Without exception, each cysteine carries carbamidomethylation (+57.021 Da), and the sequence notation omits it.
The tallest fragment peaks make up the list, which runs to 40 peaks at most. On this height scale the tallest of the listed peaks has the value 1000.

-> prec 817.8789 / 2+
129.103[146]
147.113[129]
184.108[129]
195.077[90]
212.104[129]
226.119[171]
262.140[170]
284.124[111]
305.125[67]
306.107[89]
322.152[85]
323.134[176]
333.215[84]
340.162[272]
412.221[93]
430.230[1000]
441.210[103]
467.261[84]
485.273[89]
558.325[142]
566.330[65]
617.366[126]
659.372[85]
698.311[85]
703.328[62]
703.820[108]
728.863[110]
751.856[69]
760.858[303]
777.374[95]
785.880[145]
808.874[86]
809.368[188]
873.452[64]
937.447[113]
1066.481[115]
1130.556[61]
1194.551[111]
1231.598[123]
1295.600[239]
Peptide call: NPQTQEM[+15.9949]MTKPADK
Conf.: possible, 50%
Next best: NPQTQEMM[+15.9949]TKPADK - possible, 50%
Same sequence; the site is what is uncertain.
Source protein: Histone family protein DNA-binding protein (Pden_0405, A1AZ25); Protein positions: 70-83; Protein's organism: Paracoccus denitrificans; Precursor neutral mass: 1633.743 Da
Fragment ions (first sequence):
y1-H2O+ 129.103
y1+ 147.113
a2+ 184.108
b2-NH3+ 195.077
b2+ 212.104
internal PQ 226.119
y2+ 262.140
internal PAD 284.124
b3-H2O+ 322.152
b3-NH3+ 323.134
b3+ 340.162
y4-H2O+ 412.221
y4+ 430.230
b4+ 441.210
y5+ 558.325
y6+ 659.372
b6+ 698.311
y12-H2O++ 703.328
y12-NH3++ 703.820
y13-CH4SO++ 728.863
y13-H2O++ 751.856
y13++ 760.858
prec-CH4SO++ 785.880
prec-H2O++ 808.874
prec-NH3++ 809.368
y8-CH4SO+ 873.452
y8+ 937.447
y10-CH4SO+ 1130.556
y10+ 1194.551
y11-CH4SO+ 1231.598
y11+ 1295.600

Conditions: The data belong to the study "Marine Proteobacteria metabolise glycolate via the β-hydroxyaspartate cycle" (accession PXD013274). Source species: Paracoccus denitrificans PD1222. Mid-exponential cells in minimal medium with succinate or glycolate; SDS lysis with heat and sonication, TCEP reduction, iodoacetamide alkylation, SP3 cleanup, trypsin digestion, C18 desalting; LC-MS/MS on Q Exactive. The sample: strain: PD1222; material: cells; time: mid-exponential phase; extract: SDS lysate, tryptic peptides (SP3). Peptides were generated by digestion with trypsin. Acquired on Q Exactive.